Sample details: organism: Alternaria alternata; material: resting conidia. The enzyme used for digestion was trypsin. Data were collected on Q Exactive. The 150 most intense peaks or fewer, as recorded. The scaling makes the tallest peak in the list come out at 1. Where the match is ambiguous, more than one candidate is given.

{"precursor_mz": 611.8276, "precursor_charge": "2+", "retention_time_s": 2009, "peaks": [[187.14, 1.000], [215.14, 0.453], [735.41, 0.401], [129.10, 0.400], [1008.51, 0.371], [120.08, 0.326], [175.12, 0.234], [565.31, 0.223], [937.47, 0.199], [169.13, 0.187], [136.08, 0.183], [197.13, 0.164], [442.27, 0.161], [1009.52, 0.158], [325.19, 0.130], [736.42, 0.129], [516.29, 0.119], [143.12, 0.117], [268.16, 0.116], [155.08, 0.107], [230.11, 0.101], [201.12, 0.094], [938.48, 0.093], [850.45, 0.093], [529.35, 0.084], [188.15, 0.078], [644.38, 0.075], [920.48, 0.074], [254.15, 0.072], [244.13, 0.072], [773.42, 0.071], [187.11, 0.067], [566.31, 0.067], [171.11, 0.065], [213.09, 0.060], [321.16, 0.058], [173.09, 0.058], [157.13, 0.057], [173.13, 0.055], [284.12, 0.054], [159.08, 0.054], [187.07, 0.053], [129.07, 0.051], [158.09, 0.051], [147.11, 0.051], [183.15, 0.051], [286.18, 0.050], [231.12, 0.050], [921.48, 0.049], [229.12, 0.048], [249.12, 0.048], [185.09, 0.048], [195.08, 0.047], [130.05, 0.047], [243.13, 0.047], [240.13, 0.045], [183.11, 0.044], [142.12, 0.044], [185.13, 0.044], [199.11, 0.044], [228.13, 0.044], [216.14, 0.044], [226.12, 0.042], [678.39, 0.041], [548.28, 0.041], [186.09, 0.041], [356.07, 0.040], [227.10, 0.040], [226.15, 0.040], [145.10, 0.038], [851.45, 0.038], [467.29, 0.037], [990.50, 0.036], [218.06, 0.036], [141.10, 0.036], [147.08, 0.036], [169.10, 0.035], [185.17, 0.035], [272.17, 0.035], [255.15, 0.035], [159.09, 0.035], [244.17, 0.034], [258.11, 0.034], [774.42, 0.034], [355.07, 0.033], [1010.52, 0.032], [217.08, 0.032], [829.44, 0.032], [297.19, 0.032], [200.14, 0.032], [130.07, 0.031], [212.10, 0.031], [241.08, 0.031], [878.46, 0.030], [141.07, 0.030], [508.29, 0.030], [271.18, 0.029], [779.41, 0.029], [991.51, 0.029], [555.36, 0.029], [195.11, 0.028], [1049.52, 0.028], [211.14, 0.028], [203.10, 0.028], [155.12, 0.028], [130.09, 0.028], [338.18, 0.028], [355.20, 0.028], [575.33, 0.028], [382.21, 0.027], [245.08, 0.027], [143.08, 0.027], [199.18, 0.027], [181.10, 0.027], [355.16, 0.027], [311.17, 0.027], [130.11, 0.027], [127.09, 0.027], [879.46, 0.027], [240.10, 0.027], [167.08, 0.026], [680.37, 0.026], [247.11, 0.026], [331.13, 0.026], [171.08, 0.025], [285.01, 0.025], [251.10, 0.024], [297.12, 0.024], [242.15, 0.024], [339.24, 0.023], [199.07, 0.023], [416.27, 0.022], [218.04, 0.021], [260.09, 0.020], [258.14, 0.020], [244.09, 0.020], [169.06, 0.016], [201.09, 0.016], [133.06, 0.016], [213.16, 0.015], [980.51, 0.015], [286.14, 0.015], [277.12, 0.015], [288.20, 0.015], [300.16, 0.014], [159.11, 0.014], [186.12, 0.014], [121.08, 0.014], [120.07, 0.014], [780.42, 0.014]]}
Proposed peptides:
1. TLASDGIGGLYR | 0.99
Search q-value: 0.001
From protein: ADP/ATP translocase (AA0117_g10573, A0A177D4R6)
Ions assigned: 136.08 [Imm-Y]; 141.07 [internal-AS-H2O]; 143.12 [internal-GI-CO]; 157.13 [internal-LA-CO]; 158.09 [y1-NH3]; 159.08 [internal-AS]; 171.11 [internal-GI]; 175.12 [y1]; 185.13 [internal-LA]; 187.14 [a2]; 188.15 [a2 isotope]; 197.13 [b2-H2O]; 215.14 [b2]; 216.14 [b2 isotope]; 228.13 [internal-GIG]; 260.09 [internal-SDG]; 268.16 [b3-H2O]; 286.14 [internal-DGI]; 286.18 [b3]; 321.16 [y2-NH3]; 331.13 [internal-ASDG]; 338.18 [y2]; 355.20 [b4-H2O]; 508.29 [y4]; 548.28 [y5-NH3]; 565.31 [y5]; 566.31 [y5 isotope]; 678.39 [y6]; 735.41 [y7]; 736.42 [y7 isotope]; 850.45 [y8]; 851.45 [y8 isotope]; 937.47 [y9]; 938.48 [y9 isotope]; 990.50 [y10-H2O]; 991.51 [y10-H2O isotope]; 1008.51 [y10]; 1009.52 [y10 isotope]; 1010.52 [y10 2nd isotope]